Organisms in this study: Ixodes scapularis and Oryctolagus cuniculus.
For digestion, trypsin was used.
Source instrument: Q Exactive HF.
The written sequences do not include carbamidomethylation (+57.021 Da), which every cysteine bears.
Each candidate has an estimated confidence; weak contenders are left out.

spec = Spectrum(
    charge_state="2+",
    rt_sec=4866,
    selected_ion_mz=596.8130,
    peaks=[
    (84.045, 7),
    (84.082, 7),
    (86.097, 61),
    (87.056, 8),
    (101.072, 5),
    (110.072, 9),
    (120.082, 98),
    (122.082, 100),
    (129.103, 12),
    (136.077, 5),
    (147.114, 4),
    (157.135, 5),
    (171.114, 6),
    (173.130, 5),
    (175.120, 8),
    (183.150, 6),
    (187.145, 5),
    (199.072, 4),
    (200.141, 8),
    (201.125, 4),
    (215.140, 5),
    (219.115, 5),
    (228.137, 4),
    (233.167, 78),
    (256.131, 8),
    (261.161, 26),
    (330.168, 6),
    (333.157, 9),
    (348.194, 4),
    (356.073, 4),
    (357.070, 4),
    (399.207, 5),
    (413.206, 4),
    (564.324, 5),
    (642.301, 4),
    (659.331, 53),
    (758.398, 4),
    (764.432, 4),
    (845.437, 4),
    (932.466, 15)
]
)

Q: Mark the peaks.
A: 120.082 (immonium F) | 233.167 (a2+) | 86.097 (immonium L/I) | 659.331 (y5+) | 261.161 (b2+) | 932.466 (y8+) | 87.056 (immonium N) | 175.120 (y1+) | 330.168 (y5++) | 173.130 (internal-LS-CO) | 201.125 (internal-LS) | 348.194 (b3+) | 845.437 (y7+) | 758.398 (y6+) | 642.301 (y5-NH3+)

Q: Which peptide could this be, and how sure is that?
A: FLSSVPNSWR
Match probability: 99%

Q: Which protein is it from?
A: Putative extracellular matrix protein slit (A0A4D5S0L0, Ixodes scapularis), residues 277 to 286.

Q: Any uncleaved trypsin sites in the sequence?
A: Missed cleavages: none.

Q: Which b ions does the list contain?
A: b2 and b3.

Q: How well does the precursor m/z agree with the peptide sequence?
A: The calculated m/z equals 596.8091; accordingly, the error equals +6.5 ppm.